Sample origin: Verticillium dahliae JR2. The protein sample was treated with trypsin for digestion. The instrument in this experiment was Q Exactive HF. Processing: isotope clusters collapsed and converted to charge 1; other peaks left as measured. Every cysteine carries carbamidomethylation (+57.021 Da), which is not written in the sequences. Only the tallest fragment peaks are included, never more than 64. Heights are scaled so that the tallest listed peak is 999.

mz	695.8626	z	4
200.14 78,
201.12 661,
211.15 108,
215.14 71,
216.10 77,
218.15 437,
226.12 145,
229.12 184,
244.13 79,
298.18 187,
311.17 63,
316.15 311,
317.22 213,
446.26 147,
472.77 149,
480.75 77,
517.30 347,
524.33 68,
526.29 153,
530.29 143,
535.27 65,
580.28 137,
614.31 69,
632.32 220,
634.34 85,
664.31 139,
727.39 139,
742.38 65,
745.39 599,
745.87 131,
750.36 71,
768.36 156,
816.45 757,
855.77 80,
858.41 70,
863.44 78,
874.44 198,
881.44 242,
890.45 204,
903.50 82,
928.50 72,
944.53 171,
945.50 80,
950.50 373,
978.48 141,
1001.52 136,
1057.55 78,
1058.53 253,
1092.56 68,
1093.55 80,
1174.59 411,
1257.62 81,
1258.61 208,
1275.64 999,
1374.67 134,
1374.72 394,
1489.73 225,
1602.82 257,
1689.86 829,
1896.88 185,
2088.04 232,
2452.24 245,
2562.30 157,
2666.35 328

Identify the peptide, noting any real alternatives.
1. LSQGVAHSTPISLDVTDDKALDAEVAK: 99%

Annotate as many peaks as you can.
200.14 y2-H2O | 201.12 b2 | 211.15 int(PI) | 216.10 int(SQ) | 218.15 y2 | 229.12 int(LD) | 244.13 int(DK) | 298.18 int(PIS) | 311.17 b3-H2O | 316.15 int(SLD) | 317.22 y3 | 446.26 y4 | 472.77 y9^2+ | 480.75 b10-H2O^2+ | 517.30 y5 | 526.29 int(PISLD) | 530.29 y10^2+ | 614.31 y6-H2O | 632.32 y6 | 727.39 y7-H2O | 742.38 y21^3+ | 816.45 y8 | 863.44 b9-H2O | 881.44 b9 | 950.50 y18^2+ | 1174.59 y11 | 1257.62 y12-H2O | 1258.61 y12-NH3 | 1275.64 y12 | 1374.72 y13 | 1489.73 y14 | 1602.82 y15 | 1689.86 y16 | 2452.24 y24 | 2562.30 y25-H2O

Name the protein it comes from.
Saccharopine dehydrogenase [NADP(+), L-glutamate-forming] (BJF96_g1439, A0A2J8FL64), residues 42 to 68.

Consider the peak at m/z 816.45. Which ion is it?
The peak at m/z 816.45 is y8: the last 8 residues (ALDAEVAK), charge 1+.

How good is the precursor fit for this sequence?
Error in ppm: -1.0 (calculated m/z 695.8633).

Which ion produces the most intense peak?
The peak at m/z 1275.64 comes from y12, that is, the last 12 residues (TDDKALDAEVAK), charge 1+.